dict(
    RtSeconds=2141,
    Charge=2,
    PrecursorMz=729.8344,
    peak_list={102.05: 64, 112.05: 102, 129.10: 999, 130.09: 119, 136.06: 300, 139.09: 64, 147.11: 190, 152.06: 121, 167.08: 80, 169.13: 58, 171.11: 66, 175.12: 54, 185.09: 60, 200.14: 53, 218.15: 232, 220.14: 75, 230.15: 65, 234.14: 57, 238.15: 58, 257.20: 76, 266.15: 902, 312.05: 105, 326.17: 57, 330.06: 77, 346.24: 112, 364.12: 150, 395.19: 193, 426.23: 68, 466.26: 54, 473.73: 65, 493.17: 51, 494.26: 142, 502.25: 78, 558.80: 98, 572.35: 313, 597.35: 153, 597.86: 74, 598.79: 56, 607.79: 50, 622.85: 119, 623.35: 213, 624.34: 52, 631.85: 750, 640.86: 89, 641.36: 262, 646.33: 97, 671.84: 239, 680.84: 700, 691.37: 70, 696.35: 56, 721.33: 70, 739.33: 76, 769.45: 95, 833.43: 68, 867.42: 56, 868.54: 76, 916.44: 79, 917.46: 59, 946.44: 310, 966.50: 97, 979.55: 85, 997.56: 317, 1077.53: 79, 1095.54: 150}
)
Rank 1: S[Phospho]PVEVKS[Phospho]PEKAK
Confidence: 0.99
Modifications: phosphorylation on S1 and phosphorylation on S7
Calculated monoisotopic mass: 1457.6568 Da
Error: -1.8 ppm
Cleavages seen: 7 of 11
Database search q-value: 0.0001
Protein: Neurofilament heavy polypeptide (Nefh, P16884)
Observed mass: 1457.654 Da
Identified fragments: 129.10 is y1-H2O, 266.15 is b3-H3PO4, 680.84 is precursor-H3PO4++, 997.56 is y9-H3PO4, 641.36 is y6-H3PO4, 218.15 is y2, 395.19 is b4-H3PO4, 147.11 is y1, 597.35 is y11-H3PO4++, 364.12 is b3, 1095.54 is y9, 494.26 is b5-H3PO4, 130.09 is y1-NH3, 346.24 is y3, 646.33 is y11++, 966.50 is y8, 769.45 is y7-H3PO4, 167.08 is b2-H3PO4, 1077.53 is y9-H2O, 739.33 is y6, 426.23 is internal PEKA, 102.05 is immonium E, 326.17 is internal PVE, 200.14 is y2-H2O, 493.17 is b4, 607.79 is b11-H3PO4++

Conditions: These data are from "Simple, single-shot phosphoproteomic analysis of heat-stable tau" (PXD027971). The study's record names Macaca mulatta and Rattus norvegicus. The digest was prepared with trypsin. The instrument was Q Exactive.